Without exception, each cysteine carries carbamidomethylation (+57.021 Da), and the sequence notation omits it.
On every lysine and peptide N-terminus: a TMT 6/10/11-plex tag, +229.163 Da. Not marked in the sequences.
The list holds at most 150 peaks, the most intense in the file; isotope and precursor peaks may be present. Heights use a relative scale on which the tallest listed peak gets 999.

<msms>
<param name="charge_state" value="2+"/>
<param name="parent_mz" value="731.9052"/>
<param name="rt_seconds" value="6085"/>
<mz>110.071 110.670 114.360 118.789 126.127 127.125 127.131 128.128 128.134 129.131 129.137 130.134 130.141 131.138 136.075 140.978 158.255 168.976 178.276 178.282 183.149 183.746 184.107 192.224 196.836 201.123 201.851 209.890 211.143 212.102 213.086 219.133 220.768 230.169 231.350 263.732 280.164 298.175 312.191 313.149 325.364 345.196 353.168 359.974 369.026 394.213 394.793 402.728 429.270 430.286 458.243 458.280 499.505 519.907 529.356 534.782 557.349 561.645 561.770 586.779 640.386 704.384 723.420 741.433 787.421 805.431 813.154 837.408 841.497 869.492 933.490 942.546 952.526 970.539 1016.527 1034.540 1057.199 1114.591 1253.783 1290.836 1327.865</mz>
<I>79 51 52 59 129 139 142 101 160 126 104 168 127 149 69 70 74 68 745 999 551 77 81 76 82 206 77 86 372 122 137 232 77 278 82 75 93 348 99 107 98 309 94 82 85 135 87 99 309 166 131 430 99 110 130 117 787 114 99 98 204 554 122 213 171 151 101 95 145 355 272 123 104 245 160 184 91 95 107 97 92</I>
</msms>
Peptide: DIVM[Oxidation]TQTPLSL
Probability: 0.99
Could also be: -
Mods: oxidation on M4
Calculated monoisotopic mass: 1461.7952 Da
Cleavages seen: 8 of 10
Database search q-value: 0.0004
Measured neutral mass: 1461.796 Da
Peptide ends: one end was not made by the enzyme
Stretches of unproven order: P8-L9, S10-L11
Assigned peaks:
mz,ion
126.13,reporter
127.13,reporter
127.13,reporter
128.13,reporter
128.13,reporter
129.13,reporter
129.14,reporter
130.13,reporter
130.14,reporter
131.14,reporter
201.12,y2-18
219.13,y2
230.17,tag ion
280.16,internal-PLS-18
298.18,internal-PLS
312.19,internal-TPL
345.20,b1
429.27,y4
430.29,a2
458.28,b2
529.36,a3
557.35,b3
640.39,b4-64
704.38,b4
741.43,b5-64
787.42,b5-18
805.43,b5
869.49,b6-64
933.49,b6
970.54,b7-64
1016.53,b7-18
1034.54,b7

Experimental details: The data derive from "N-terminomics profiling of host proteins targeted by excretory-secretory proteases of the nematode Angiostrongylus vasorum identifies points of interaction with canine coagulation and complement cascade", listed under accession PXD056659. Organisms in this study: Canis lupus familiaris and Angiostrongylus vasorum. The study asks which canine blood proteins are cleaved by excretory/secretory proteins (ESP, containing proteases) of the nematode Angiostrongylus vasorum. Plasma and serum from 5 healthy dogs were incubated with ESP or PBS. N-terminal peptides were enriched by TAILS with TMT10plex labelling, so each run holds all 10 samples of one material, injected in technical triplicate. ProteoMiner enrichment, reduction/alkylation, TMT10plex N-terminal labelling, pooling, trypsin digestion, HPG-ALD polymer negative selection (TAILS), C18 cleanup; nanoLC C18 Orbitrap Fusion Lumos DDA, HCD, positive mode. Experimental condition: material: serum; health: healthy; tmt channels: Angiostrongylus vasorum ESP-treated and PBS control, 5 dogs each; extract: post-polymer N-terminal peptides (TAILS). Protease for the digest: trypsin. Spectra were recorded on Orbitrap Fusion Lumos using HCD fragmentation.